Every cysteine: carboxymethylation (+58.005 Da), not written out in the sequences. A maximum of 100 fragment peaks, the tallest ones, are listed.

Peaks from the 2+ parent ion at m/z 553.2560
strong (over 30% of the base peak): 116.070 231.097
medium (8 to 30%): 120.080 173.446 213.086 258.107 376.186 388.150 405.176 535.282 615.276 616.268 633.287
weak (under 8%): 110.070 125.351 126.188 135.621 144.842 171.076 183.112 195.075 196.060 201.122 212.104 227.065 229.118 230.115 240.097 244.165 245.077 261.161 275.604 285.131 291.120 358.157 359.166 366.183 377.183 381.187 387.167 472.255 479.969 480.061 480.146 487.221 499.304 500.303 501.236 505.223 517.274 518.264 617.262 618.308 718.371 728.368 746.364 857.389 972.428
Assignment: QEFLDIEDP, secure, 99%
PTMs: none
Molecular formula: C49H72N10O19
Error: -0.1 ppm
Matched intensity: 72%
Bond coverage: 7 of 8
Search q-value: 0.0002
Protein: Metalloproteinase inhibitor 2 (TIMP2, P16035)
Species: Homo sapiens
Order not shown by the fragments: Q1-E2
Ion assignments: 116.070 -> y1, 231.097 -> y2, 615.276 -> b5-H2O, 405.176 -> b3, 633.287 -> b5, 376.186 -> internal FLD, 213.086 -> y2-H2O, 120.080 -> imm(F), 388.150 -> b3-NH3, 258.107 -> b2, 227.065 -> internal ED-H2O, 501.236 -> b4-NH3, 240.097 -> b2-H2O, 972.428 -> b8-H2O, 518.264 -> b4, 229.118 -> internal LD, 201.122 -> internal LD-CO, 746.364 -> b6, 358.157 -> internal DIE, 718.371 -> a6, 230.115 -> a2, 387.167 -> b3-H2O, 377.183 -> a3, 245.077 -> internal ED, 728.368 -> b6-H2O, 261.161 -> internal FL

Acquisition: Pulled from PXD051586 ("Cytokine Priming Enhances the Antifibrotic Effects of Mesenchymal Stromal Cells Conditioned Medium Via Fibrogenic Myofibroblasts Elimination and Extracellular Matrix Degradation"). The sample was sourced from Homo sapiens. Conditioned medium concentrated on 3 kDa filters, protein quantified by Bradford, trypsin digestion; label-free LC-MS/MS on Ultimate 3000 HPLC with Orbitrap Fusion; Mascot search against human SwissProt. Experimental condition: strain: adipose-derived mesenchymal stromal cells; material: conditioned medium; treatment: none (resting); extract: proteins retained on 3 kDa filter. The protein sample was treated with trypsin for digestion. The mass spectrometer used for acquisition was Orbitrap Fusion.